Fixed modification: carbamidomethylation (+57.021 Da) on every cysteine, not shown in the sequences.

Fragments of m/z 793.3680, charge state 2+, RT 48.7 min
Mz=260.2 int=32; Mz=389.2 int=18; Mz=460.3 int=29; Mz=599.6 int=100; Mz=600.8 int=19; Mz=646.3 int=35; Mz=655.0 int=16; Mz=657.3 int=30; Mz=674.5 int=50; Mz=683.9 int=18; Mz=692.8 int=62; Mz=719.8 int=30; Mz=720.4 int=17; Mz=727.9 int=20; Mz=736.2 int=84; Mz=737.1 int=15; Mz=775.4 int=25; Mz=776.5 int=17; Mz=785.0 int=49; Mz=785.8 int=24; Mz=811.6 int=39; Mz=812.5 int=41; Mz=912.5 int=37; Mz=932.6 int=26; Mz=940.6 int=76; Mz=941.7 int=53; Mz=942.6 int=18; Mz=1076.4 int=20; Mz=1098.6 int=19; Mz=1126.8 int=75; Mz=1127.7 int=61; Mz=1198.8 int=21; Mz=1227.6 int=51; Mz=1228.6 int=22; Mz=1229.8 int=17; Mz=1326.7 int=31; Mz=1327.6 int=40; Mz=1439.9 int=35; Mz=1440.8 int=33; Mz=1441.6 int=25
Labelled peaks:
260.2 → y2
389.2 → b4
460.3 → b5
599.6 → y9²⁺
646.3 → b6
655.0 → b11-H2O²⁺
674.5 → y5
692.8 → y11²⁺
720.4 → b12²⁺
736.2 → y12²⁺
775.4 → b7
811.6 → y6
912.5 → b8
940.6 → y7
941.7 → y7 13C
1098.6 → b9
1126.8 → y8
1127.7 → y8 13C
1227.6 → b10
1228.6 → b10 13C
1326.7 → b11
1439.9 → b12
1440.8 → b12 13C
Leading candidate: DSADAWEHWEVIK
How sure: secure, 99%
Not ruled out: none close
PTMs: none | Formula: C72H100N18O23 | Monoisotopic mass: 1584.7209 Da | Error: +0.4 ppm | Share of listed intensity explained: 70% | Backbone bonds with an ion: 11 of 12 | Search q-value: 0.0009 | Source protein: Fascin subfamily protein (ACA1_234030, L8H129) | Residues: 28-40 | Neutral mass: 1584.721 Da | Residues the ladder does not order: A3-D4

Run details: The biological source of the sample is Acanthamoeba castellanii. Experimental condition: strain: ATCC 30010; material: extracellular vesicles from culture supernatant; medium: PYG medium (proteose peptone yeast extract glucose); extract: exosome-like vesicle protein, trypsin digest, desalted. The proteins underwent trypsin digestion. Setup: LTQ Orbitrap, CID. Fragments were measured at unit resolution, so match them within 0.5 m/z.